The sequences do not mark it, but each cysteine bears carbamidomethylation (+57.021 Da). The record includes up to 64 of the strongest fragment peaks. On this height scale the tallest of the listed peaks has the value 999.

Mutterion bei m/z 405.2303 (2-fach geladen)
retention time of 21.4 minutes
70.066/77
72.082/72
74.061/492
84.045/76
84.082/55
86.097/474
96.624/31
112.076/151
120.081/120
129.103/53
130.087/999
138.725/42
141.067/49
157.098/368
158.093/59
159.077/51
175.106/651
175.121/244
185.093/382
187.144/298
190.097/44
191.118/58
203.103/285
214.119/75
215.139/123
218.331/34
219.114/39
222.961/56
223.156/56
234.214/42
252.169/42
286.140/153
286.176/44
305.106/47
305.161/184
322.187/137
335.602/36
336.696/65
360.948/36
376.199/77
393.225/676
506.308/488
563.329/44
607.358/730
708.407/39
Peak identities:
ion	m/z
y1 +R	175.121
y2 +F	322.187
y3 +A	393.225
y6 +LTT	708.407
b2 +TL	215.139
y1-NH3	158.093
y2-NH3	305.161
y3-NH3	376.199
a1	74.061
a2	187.144
imm. L/I	86.097
imm. F	120.081
Peptide matches: {"TLTTAFR": "probable"}
Precursor error: +2.2 ppm | Intensity explained: 35% | Bond coverage: 5 of 6

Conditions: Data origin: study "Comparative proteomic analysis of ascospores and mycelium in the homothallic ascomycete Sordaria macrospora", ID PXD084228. Organism(s): Sordaria macrospora. Conditions of this sample: genotype: wild type; medium: SWG medium. The proteins underwent trypsin digestion. Fragmentation: HCD; instrument: Q Exactive HF.